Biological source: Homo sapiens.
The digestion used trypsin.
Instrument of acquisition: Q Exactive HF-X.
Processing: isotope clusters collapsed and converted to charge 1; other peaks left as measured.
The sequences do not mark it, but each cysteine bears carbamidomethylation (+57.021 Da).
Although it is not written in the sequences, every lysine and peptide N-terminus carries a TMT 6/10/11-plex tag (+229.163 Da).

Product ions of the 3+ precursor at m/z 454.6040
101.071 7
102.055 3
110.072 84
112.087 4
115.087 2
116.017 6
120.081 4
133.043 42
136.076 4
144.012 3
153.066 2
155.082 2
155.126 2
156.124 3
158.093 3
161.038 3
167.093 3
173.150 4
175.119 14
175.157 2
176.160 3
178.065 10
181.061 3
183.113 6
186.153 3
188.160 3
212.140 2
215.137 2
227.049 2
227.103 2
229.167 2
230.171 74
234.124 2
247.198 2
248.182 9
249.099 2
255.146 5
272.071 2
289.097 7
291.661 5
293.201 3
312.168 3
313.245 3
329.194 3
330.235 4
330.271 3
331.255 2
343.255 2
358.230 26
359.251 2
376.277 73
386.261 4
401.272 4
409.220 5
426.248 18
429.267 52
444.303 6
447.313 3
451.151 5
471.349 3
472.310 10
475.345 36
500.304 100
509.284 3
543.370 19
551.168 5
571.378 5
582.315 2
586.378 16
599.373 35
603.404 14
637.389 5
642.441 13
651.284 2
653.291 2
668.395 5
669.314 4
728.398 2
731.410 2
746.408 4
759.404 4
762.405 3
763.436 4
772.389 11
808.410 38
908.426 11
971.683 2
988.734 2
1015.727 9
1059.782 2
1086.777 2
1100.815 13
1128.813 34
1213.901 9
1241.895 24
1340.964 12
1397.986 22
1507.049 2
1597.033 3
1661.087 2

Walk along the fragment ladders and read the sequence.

Converting the precursor at m/z 454.6040 (3+) to neutral mass gives 1360.790 Da.

y fragments, read from the C-terminus, starting with one water and one proton (19.018):
y1 376.277: +357.259 = K(+229.16)
y2 475.345: +99.068 = V
y3 603.404: +128.059 = Q
y4 763.436: +160.032 = C(+57.02)
Taking the last y ion from MH+ leaves 598.36 = residues left unassigned

Reading from the N-terminal end, the b series starts at a proton (1.007):
b1 358.230: +357.223 = Q with the terminal +229.16
b2 429.267: +71.037 = A
b3 500.304: +71.037 = A
b4 599.373: +99.069 = V
b5 759.404: +160.031 = C(+57.02)
Taking water and the last b ion from MH+ leaves 584.38 = residues left unassigned

QAAVCQVK is the matched peptide, and its calculated mass is 1360.790 Da.

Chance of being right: 99%
What each peak is:
- imm(Q), 101.071
- imm(C(cam)), 133.043
- intact tag, 230.171
- a1, 330.235
- b1, 358.230
- y1-NH3, 359.251
- y1, 376.277
- a2, 401.272
- b2, 429.267
- a3, 472.310
- y2, 475.345
- b3, 500.304
- a4, 571.378
- y3-NH3, 586.378
- b4, 599.373
- y3, 603.404
- a5, 731.410
- y4-NH3, 746.408
- b5, 759.404
- y4, 763.436